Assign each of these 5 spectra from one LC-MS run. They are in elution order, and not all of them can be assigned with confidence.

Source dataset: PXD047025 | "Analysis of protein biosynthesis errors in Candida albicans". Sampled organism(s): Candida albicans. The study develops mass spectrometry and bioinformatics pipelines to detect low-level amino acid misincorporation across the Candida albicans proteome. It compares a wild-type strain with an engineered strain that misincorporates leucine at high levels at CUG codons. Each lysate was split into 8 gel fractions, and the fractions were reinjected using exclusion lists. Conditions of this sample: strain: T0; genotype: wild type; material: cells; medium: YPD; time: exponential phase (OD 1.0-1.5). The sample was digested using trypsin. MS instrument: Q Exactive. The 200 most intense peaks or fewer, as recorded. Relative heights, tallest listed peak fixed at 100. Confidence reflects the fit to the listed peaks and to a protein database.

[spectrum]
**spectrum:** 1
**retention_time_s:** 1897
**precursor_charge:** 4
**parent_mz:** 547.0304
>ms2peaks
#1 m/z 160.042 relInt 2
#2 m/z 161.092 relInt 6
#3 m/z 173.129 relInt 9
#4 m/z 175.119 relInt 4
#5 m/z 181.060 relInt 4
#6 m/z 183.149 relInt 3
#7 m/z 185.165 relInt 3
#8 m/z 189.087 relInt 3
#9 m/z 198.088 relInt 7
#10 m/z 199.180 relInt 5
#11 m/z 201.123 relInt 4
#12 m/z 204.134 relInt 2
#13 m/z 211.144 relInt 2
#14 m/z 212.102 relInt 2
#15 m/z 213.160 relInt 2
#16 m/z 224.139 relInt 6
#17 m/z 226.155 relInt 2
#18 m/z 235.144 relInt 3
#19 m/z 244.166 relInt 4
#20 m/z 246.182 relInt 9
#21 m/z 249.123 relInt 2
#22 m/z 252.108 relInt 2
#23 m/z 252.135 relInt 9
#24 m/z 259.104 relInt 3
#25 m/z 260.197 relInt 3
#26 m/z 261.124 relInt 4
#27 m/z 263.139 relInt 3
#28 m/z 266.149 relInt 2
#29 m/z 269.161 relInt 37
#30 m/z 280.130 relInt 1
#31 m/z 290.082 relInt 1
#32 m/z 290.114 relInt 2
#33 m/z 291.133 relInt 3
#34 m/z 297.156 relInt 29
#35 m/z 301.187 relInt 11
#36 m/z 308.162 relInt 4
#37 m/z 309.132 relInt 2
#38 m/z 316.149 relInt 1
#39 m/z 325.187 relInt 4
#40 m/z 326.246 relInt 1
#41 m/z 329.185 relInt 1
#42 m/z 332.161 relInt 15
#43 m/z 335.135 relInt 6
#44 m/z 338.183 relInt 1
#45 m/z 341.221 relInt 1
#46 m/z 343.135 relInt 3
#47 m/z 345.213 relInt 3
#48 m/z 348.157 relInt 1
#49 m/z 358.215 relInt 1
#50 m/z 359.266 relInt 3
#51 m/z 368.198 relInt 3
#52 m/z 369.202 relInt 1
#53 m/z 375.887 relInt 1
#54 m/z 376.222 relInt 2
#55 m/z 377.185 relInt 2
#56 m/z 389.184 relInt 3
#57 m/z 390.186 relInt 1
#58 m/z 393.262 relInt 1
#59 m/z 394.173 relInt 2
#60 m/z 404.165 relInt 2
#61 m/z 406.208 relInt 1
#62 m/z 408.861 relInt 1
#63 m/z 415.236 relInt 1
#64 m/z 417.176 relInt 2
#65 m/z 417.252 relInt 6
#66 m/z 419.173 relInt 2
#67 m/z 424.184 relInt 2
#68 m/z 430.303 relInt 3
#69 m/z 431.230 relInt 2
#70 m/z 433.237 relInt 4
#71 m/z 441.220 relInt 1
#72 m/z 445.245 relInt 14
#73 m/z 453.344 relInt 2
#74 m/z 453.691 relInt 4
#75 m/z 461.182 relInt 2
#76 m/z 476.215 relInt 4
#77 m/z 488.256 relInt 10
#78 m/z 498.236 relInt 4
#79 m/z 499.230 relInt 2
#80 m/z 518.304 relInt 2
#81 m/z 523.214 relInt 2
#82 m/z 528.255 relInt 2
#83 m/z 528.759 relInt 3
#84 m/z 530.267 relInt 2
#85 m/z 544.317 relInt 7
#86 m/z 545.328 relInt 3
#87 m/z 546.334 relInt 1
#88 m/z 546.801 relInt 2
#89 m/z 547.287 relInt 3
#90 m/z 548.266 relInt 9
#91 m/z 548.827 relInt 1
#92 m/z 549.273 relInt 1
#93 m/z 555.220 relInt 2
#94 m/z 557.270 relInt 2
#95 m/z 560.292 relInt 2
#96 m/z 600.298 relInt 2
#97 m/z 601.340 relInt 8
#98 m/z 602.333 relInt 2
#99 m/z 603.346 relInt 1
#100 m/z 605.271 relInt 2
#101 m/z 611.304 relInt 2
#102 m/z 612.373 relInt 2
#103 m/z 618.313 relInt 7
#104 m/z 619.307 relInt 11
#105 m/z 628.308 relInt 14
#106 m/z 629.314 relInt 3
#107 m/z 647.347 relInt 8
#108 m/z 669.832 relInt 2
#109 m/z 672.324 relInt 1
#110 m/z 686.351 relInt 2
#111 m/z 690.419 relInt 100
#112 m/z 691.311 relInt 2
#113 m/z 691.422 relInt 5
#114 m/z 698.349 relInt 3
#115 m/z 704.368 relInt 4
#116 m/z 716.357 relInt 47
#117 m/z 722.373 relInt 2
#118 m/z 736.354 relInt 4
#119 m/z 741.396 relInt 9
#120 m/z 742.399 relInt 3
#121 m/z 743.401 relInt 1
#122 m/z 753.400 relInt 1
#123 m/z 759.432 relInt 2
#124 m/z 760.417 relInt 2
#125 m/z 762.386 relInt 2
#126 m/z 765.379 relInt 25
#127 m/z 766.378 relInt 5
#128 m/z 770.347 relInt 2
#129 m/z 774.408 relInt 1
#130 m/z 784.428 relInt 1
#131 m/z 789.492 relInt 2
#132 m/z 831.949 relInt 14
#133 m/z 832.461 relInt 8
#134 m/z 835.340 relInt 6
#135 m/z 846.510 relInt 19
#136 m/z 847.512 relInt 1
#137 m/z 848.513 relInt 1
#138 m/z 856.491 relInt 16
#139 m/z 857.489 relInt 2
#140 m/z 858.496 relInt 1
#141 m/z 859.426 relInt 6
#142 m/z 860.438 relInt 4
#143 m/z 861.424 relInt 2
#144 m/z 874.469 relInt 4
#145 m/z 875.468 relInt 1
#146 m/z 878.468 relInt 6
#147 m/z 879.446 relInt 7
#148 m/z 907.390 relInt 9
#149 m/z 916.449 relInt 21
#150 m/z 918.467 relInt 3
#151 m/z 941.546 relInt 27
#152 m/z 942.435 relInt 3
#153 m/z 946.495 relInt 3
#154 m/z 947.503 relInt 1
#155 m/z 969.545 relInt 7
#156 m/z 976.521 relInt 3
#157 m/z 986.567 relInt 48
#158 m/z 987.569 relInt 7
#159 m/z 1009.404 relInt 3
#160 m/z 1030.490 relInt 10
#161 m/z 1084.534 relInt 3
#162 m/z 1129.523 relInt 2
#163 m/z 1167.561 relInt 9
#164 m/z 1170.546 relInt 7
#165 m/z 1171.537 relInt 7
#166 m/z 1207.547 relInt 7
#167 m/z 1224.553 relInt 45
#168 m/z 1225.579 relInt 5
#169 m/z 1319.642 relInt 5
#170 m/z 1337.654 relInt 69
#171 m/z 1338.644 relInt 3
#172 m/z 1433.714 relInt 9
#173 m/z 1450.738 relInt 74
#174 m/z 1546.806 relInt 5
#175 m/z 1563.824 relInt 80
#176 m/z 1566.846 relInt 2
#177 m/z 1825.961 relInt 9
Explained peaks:
- 175.119: y1 +R
- 518.304: y4 +NKT
- 647.347: y5 +E
- 916.449: y7 +PD[Carbamidomethyl]
- 1030.490: y8 +N
- 408.861: y10^3+ +GH
- 1337.654: y11 +I
- 1450.738: y12 +I
- 1563.824: y13 +I
- 831.949: y14^2+ +V
- 1825.961: y15 +Y
- 189.087: b2 +TS
- 523.214: b5 +GNY
- 1207.547: y10-NH3
- 1319.642: y11-H2O
- 1433.714: y12-NH3
- 1546.806: y13-NH3
- 161.092: a2
- 259.104: internal-SGN
- 309.132: internal-GHN
- 326.246: internal-VII
- 335.135: internal-GNY
- 376.222: internal-YVI
- 377.185: internal-NYV
Putative peptide: TSGNYVIIIGHNPD[Carbamidomethyl]ENKTR 40% / TSGNYVIIIGHNPDE[Carbamidomethyl]NKTR 30%

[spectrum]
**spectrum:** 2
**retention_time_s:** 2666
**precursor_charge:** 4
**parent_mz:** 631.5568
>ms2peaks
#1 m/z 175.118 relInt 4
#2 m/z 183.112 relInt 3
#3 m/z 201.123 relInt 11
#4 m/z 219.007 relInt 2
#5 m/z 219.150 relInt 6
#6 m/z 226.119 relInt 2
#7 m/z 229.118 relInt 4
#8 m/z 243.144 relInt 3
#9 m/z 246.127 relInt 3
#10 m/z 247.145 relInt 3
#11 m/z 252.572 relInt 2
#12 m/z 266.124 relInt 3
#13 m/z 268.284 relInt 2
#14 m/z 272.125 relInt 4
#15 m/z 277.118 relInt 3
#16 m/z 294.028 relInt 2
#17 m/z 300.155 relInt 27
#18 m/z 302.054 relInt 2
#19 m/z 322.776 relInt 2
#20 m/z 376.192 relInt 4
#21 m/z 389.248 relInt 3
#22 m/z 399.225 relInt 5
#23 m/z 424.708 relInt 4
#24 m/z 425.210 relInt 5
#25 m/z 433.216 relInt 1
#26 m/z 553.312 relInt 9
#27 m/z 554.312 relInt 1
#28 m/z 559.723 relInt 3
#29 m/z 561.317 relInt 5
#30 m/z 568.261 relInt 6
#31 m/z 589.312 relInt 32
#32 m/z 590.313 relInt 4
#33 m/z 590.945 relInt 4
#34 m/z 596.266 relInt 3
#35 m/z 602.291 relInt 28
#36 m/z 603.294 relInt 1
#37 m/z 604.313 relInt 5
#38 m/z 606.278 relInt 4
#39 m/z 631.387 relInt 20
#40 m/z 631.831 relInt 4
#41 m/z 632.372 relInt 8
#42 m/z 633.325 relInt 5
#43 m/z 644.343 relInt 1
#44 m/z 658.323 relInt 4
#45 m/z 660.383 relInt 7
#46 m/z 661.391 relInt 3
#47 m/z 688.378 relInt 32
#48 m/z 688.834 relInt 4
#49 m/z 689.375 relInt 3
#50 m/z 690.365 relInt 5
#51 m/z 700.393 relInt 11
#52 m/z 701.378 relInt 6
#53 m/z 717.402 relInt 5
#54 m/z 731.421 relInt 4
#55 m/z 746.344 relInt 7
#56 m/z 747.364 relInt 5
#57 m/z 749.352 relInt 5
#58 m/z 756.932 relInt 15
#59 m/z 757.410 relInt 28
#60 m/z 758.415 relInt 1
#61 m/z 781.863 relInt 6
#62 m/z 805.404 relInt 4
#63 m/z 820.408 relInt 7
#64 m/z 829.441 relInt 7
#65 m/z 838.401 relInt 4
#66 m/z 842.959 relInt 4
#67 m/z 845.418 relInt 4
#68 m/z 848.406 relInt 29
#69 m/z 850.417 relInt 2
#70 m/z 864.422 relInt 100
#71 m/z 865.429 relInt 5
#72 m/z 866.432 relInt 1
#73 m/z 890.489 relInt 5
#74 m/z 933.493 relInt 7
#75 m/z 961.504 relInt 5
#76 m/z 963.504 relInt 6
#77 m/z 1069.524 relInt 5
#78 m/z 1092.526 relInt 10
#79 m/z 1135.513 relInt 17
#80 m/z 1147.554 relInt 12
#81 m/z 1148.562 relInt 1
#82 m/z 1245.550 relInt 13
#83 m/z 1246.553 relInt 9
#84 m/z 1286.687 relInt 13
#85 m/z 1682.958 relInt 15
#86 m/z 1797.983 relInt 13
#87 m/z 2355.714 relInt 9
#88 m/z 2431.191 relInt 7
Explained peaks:
- 553.312: y4
- 690.365: y5 +H
- 805.404: y6 +D
- 1135.513: y9 +GSE[Carbamidomethyl]
- 568.261: y9^2+
- 688.834: y11^2+ +LQ
- 746.344: y12^2+ +D
- 781.863: y13^2+ +A
- 838.401: y14^2+ +L
- 589.312: b5
- 688.378: b6 +V
- 848.406: b7 +C[Carbamidomethyl]
- 424.708: b7^2+
- 961.504: b8 +L
- 1147.554: b10 +AD
- 1245.550: y10-H2O
- 561.317: a5
- 660.383: a6
- 820.408: a7
- 933.493: a8
- 300.155: internal-LAD
- 554.312: y4 isotope
- 590.313: b5 isotope
- 661.391: a6 isotope
- 689.375: b6 isotope
- 1148.562: b10 isotope
- 1246.553: y10-H2O isotope
Putative peptide: GRVFEVC[Carbamidomethyl]LADLQGSE[Carbamidomethyl]DHSYRK 60% / GRVFEVC[Carbamidomethyl]LADLQGSED[Carbamidomethyl]HSYRK 10%

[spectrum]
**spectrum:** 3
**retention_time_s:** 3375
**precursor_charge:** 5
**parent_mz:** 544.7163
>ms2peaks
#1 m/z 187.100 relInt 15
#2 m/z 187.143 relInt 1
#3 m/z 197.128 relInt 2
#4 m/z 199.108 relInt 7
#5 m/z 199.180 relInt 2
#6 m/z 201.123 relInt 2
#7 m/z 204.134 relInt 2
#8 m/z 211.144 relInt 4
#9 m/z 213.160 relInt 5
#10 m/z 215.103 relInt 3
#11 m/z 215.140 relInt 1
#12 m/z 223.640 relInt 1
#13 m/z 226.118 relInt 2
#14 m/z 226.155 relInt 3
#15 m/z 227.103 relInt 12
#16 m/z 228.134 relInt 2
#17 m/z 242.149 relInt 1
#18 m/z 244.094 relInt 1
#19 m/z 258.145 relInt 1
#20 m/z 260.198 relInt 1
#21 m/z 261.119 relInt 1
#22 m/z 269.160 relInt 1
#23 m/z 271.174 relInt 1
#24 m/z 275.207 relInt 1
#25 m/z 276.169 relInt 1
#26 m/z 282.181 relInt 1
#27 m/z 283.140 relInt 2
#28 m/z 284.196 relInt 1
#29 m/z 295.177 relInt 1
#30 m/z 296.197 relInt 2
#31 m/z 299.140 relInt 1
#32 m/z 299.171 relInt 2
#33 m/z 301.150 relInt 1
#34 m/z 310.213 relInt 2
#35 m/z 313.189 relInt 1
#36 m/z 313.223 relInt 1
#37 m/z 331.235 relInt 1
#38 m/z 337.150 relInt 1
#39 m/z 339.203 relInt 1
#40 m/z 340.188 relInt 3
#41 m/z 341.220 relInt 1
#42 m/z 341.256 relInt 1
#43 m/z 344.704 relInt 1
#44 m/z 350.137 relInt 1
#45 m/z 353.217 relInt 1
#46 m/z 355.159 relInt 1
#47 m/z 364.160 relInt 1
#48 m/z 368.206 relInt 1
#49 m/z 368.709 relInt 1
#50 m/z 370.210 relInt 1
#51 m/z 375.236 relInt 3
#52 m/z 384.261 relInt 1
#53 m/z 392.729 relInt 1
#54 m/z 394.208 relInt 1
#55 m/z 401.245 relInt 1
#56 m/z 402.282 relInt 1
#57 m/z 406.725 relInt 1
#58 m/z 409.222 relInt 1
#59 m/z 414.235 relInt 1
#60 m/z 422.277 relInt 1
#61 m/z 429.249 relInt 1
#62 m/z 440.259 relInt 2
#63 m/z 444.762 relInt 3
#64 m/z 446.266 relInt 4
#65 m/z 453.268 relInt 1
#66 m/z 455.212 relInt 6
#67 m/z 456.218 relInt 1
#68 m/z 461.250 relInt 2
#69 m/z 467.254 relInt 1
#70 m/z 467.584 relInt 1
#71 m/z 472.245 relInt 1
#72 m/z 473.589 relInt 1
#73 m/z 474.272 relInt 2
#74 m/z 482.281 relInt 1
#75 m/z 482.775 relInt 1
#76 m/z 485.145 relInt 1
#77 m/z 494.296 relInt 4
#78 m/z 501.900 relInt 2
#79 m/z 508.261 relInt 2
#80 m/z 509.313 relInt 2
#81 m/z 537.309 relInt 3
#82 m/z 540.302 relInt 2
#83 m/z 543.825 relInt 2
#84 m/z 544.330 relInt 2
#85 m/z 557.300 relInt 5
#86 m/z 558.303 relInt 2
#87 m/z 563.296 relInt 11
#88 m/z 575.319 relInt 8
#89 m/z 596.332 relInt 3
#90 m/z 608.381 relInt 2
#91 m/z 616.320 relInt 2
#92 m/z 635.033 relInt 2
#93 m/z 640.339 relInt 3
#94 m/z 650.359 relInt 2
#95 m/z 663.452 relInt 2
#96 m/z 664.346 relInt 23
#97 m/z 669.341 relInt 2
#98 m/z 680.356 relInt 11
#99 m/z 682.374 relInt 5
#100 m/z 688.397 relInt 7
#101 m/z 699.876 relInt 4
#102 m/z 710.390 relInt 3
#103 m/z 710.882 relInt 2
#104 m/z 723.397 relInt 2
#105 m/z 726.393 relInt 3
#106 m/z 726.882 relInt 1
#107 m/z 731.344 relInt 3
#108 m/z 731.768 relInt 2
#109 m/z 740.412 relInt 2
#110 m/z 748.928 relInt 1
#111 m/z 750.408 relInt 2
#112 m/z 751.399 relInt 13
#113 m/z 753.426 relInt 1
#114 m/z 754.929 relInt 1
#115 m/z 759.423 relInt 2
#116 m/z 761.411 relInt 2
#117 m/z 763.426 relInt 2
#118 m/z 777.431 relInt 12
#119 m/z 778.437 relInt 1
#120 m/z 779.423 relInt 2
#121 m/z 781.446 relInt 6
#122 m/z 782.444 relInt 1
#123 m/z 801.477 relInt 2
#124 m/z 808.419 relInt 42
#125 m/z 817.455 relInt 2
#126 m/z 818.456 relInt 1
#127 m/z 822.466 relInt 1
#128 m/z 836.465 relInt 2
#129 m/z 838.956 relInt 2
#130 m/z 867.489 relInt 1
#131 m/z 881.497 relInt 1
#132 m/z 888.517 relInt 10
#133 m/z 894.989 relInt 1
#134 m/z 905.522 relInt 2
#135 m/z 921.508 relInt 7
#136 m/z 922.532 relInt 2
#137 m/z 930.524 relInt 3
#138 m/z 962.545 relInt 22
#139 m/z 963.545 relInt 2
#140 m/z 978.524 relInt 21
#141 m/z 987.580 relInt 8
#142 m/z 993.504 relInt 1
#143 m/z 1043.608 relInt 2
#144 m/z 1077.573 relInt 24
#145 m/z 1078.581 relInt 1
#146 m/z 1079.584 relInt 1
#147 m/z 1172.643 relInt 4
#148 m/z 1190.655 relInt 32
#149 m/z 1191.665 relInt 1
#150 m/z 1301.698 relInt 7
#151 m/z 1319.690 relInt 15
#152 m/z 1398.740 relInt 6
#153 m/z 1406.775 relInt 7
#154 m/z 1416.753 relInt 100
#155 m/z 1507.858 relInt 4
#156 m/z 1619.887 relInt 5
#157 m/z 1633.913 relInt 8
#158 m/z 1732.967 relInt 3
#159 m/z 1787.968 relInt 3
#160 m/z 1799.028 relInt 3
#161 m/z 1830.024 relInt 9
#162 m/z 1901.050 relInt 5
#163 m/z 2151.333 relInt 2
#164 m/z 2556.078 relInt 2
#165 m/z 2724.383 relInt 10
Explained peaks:
- 446.266: y3 +NK[Carbamidomethyl]K
- 223.640: y3^2+
- 575.319: y4 +E
- 688.397: y5 +I
- 344.704: y5^2+
- 801.477: y6 +L
- 401.245: y6^2+
- 888.517: y7 +S
- 444.762: y7^2+
- 987.580: y8 +V
- 494.296: y8^2+
- 1507.858: y13
- 1799.028: y15 +KY
- 731.768: y19^3+
- 501.900: y22^5+ +SPK
- 215.103: b2 +DV
- 723.397: b7
- 822.466: b8 +V
- 748.928: b14^2+
- 1633.913: b15 +H
- 817.455: b15^2+
- 1732.967: b16 +V
- 429.249: y3-NH3
- 557.300: y4-H2O
- 392.729: y6-NH3^2+
- 740.412: b14-NH3^2+
- 1901.050: b18-H2O
- 558.303: y4-H2O isotope
Putative peptide: DVSPKPVVVKYGLNHVVSLIENK[Carbamidomethyl]K 20% / DVSPKPVVVKYGLNHVVSLIENKK[Carbamidomethyl] 15% / DVSPKPVVVKYGLNHVVSLIE[Carbamidomethyl]NKK 5%

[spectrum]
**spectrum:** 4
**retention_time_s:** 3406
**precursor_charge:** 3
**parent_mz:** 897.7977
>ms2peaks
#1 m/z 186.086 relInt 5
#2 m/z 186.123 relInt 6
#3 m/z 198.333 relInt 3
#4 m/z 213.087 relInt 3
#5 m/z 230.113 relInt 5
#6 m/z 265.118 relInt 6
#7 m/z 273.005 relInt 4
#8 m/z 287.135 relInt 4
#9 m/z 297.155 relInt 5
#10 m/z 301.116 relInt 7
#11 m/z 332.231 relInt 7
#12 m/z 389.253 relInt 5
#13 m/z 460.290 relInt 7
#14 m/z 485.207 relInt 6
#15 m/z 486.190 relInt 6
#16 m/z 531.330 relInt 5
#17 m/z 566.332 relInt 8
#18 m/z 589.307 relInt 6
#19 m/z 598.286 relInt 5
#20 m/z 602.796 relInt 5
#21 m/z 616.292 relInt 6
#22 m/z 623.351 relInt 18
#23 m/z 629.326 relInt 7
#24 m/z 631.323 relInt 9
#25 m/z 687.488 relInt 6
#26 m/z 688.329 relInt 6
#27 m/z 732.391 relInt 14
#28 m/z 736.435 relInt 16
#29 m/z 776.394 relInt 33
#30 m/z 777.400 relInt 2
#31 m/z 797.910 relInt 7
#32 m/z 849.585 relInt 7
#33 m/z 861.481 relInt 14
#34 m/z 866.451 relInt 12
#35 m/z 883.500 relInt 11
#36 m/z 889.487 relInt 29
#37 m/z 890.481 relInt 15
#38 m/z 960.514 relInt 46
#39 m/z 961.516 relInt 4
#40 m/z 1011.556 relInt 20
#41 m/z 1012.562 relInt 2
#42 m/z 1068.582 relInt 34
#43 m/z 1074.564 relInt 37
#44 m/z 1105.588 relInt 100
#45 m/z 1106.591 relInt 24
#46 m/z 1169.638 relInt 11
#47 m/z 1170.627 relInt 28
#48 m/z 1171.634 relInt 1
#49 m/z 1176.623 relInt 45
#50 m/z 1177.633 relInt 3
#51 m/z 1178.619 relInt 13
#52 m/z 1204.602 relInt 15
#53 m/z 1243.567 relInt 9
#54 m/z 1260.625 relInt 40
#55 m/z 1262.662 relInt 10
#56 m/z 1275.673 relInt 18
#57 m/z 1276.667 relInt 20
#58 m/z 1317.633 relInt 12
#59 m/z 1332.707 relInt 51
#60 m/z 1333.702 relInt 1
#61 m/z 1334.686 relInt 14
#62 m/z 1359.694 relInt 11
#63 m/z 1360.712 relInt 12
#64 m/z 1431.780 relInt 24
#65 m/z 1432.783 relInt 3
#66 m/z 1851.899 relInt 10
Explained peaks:
- 332.231: y2 +K[Carbamidomethyl]K
- 389.253: y3 +G
- 460.290: y4 +A
- 623.351: y5 +Y
- 736.435: y6 +I
- 883.500: y7 +F
- 1011.556: y8 +Q
- 1068.582: y9 +G
- 1169.638: y10 +T
- 1332.707: y11 +Y
- 1431.780: y12 +V
- 866.451: y15^2+ +NEG
- 629.326: b5
- 776.394: b6 +F
- 889.487: b7 +I
- 960.514: b8 +A
- 1074.564: b9 +N
- 1260.625: b11 +EG
- 1359.694: b12 +V
- 861.481: a7
- 186.086: internal-AN
- 265.118: internal-YT
- 287.135: internal-TGQ
- 301.116: internal-NEG
- 777.400: b6 isotope
- 961.516: b8 isotope
- 1012.562: y8 isotope
- 1333.702: y11 isotope
- 1432.783: y12 isotope
Putative peptide: LREETFIANEGVYTGQFIYAGK[Carbamidomethyl]K 60% / LREETFIANEGVYTGQFIYAGKK[Carbamidomethyl] 10%

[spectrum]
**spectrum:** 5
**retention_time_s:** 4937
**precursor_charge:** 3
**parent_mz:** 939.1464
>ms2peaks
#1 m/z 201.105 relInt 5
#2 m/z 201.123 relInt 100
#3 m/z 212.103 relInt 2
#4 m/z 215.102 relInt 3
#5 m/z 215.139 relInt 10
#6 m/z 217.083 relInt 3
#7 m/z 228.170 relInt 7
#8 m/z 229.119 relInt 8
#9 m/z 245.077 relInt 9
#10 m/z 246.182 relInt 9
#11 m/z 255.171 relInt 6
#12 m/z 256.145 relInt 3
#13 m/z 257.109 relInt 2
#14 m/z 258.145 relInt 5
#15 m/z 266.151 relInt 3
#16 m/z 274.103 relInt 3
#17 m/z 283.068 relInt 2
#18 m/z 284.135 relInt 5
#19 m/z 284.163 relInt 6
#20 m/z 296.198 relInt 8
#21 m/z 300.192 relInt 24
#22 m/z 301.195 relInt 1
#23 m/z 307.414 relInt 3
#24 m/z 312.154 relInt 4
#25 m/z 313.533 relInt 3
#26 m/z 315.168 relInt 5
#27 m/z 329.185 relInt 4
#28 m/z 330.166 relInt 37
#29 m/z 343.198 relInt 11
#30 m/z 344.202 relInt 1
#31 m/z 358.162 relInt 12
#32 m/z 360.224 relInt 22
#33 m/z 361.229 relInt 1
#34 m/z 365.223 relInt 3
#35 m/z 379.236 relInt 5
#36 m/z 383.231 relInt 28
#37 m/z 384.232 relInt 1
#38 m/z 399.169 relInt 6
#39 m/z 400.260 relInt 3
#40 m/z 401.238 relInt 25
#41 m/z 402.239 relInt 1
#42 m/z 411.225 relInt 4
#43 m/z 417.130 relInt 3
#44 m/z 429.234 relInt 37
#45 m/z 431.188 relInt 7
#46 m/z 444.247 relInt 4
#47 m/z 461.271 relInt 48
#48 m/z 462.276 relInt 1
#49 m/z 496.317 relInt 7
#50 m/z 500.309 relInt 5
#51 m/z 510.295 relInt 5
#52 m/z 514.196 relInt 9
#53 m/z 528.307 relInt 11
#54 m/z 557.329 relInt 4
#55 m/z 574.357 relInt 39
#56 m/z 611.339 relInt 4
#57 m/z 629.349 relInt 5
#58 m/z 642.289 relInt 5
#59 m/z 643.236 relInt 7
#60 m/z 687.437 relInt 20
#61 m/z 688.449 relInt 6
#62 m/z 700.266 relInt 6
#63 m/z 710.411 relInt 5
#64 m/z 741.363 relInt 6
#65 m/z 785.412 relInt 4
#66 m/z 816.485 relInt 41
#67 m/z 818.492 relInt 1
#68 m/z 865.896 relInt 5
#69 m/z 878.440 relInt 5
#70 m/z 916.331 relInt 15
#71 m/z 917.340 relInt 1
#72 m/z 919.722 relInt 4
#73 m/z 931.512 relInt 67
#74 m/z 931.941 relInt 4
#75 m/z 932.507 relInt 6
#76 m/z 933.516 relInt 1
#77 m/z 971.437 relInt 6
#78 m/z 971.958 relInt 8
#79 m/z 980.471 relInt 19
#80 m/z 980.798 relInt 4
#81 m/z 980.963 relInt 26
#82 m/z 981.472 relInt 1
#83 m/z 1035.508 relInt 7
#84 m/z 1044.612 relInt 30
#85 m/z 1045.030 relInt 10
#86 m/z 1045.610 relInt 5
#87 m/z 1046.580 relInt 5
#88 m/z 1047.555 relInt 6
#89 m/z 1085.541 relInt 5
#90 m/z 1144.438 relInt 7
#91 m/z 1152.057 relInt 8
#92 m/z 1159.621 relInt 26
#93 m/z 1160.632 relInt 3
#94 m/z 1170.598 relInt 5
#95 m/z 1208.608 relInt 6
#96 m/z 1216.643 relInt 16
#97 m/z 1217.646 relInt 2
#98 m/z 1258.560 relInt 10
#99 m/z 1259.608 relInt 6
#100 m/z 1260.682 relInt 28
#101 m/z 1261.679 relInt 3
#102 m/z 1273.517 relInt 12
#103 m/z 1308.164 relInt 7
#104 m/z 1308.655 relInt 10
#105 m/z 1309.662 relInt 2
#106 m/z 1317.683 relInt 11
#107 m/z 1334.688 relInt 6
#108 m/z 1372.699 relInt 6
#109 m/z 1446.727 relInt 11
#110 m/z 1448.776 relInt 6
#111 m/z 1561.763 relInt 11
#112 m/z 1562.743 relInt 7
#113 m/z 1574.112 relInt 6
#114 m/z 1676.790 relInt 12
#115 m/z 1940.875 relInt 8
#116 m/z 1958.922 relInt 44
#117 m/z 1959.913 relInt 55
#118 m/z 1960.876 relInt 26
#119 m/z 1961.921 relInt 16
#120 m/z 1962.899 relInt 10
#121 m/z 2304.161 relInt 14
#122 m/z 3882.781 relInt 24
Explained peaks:
- 246.182: y2 +VK
- 360.224: y3 +N
- 461.271: y4 +T
- 574.357: y5 +L
- 687.437: y6 +L
- 816.485: y7 +E
- 931.512: y8 +D
- 1159.621: y10 +DL
- 1260.682: y11 +T
- 1446.727: y12 +E[Carbamidomethyl]
- 1561.763: y13 +D
- 1676.790: y14 +D
- 931.941: y15^2+ +W
- 980.471: y16^2+ +P
- 1308.164: y22^2+
- 201.123: b2 +SI
- 300.192: b3 +V
- 401.238: b4 +T
- 629.349: b6 +LD
- 228.170: y2-H2O
- 343.198: y3-NH3
- 444.247: y4-NH3
- 557.329: y5-NH3
- 971.958: y16-NH3^2+
- 1035.508: y17-H2O^2+
- 1085.541: y18-NH3^2+
- 383.231: b4-H2O
- 496.317: b5-H2O
- 611.339: b6-H2O
- 710.411: b7-H2O
- 215.102: internal-DV
- 215.139: internal-TL
- 217.083: internal-TD
- 229.119: internal-LD
- 245.077: internal-DE
- 312.154: internal-TLD-H2O
- 315.168: internal-TNV
- 329.185: internal-LTN
- 330.166: internal-TLD
- 358.162: internal-LDE
- 399.169: internal-PWD
- 429.234: internal-VTLD
- 514.196: internal-PWDD
- 301.195: b3 isotope
- 344.202: y3-NH3 isotope
- 361.229: y3 isotope
- 384.232: b4-H2O isotope
- 402.239: b4 isotope
- 462.276: y4 isotope
- 932.507: y8 isotope
- 933.516: y8 2nd isotope
- 1160.632: y10 isotope
- 1261.679: y11 isotope
- 1308.655: y22^2+ isotope
Putative peptide: SIVTLDVKPWDDE[Carbamidomethyl]TDLDELLTNVK 45% / SIVTLDVKPWDDETD[Carbamidomethyl]LDELLTNVK 20% / SIVTLDVKPWDD[Carbamidomethyl]ETDLDELLTNVK 10%